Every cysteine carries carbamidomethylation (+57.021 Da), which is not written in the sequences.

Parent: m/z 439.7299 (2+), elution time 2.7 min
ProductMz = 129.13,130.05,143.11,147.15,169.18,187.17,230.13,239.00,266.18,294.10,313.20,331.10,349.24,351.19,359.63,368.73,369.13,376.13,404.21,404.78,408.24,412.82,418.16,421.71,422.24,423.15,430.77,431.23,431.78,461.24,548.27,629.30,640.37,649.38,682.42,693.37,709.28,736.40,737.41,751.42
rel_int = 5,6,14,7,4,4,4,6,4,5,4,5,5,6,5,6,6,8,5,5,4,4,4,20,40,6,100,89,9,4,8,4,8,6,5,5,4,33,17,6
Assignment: AASTSLNSK, 99%
PTMs: none
Monoisotopic mass: 877.4505 Da
Precursor error: -6.0 ppm
Cleavages seen: 6 of 8
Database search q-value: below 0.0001
Protein: T-complex protein 1 subunit delta (AB1Y20_014636, A0AB34IE59)
Residues: 174-182
Organism: Prymnesium parvum
Neutral mass: 877.445 Da
Residues the ladder does not order: L6-S8
Matched peaks: 147.15 (y1) | 461.24 (y4) | 548.27 (y5) | 649.38 (y6) | 736.40 (y7) | 368.73 (y7++) | 404.21 (y8++) | 143.11 (b2) | 230.13 (b3) | 418.16 (b5) | 129.13 (y1-H2O) | 130.05 (y1-NH3) | 313.20 (b4-H2O) | 430.77 (prec-H2O++) | 737.41 (y7 isotope)

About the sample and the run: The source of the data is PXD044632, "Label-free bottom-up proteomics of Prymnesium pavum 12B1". Sample source (organism): Prymnesium parvum. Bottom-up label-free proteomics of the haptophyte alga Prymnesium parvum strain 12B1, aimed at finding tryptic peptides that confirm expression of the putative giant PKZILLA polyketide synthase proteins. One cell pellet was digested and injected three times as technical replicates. Digestion: trypsin. How were the spectra acquired? On Orbitrap Fusion, using CID. Fragment tolerance: 0.5 m/z.